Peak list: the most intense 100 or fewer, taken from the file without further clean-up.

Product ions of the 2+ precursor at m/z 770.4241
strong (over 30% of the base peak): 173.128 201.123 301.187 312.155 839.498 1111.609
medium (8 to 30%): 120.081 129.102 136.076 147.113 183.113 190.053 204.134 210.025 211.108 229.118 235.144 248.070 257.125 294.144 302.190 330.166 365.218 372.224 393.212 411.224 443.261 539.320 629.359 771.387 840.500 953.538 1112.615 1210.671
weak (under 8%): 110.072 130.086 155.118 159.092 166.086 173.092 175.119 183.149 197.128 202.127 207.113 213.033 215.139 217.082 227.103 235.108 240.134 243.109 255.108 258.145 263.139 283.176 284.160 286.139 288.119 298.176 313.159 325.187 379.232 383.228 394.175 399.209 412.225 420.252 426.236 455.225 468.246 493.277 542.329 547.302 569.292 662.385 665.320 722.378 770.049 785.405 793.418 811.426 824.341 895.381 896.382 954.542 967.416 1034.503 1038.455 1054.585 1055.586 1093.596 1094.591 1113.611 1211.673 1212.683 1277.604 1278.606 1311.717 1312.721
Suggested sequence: EVTVGTNPISVAAPGK
Est. probability: 0.99
Mods: none
Molecular formula: C67H114N18O23
Calculated monoisotopic mass: 1538.8304 Da
Cleavages seen: 13 of 15
Taxon: Porites lobata
Observed mass: 1538.834 Da
Assignments: 301.187 [y3], 201.123 [a2], 312.155 [b3-H2O], 1111.609 [y12], 839.498 [y9], 229.118 [b2], 330.166 [b3], 1112.615 [y12 isotope], 372.224 [y4], 840.500 [y9 isotope], 443.261 [y5], 129.102 [y1-H2O], 302.190 [y3 isotope], 953.538 [y10], 411.224 [b4-H2O], 204.134 [y2], 629.359 [y7], 147.113 [y1], 211.108 [b2-H2O], 1210.671 [y13], 539.320 [PISVAA internal], 313.159 [b3-H2O isotope], 954.542 [y10 isotope], 1054.585 [y11], 258.145 [TVG internal], 542.329 [y6], 202.127 [a2 isotope], 1055.586 [y11 isotope], 1311.717 [y14], 283.176 [y3-H2O], 1093.596 [y12-H2O], 130.086 [y1-NH3], 1094.591 [y12-H2O isotope], 240.134 [AAP internal], 1113.611 [y12 2nd isotope], 547.302 [y12-H2O++], 284.160 [y3-NH3], 1312.721 [y14 isotope], 412.225 [b4-H2O isotope], 1211.673 [y13 isotope], 468.246 [b5-H2O], 569.292 [b6-H2O], 325.187 [NPI internal], 420.252 [y9++], 426.236 [y5-NH3], 1212.683 [y13 2nd isotope], 298.176 [PIS internal]

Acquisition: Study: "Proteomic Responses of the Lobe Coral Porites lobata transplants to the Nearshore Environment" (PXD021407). Biological source: Porites lobata. Experimental condition: material: coral fragment; extract: host S9 post-mitochondrial protein fraction, tryptic digest. Cleaved with trypsin. Instrument and fragmentation method: Q Exactive, HCD.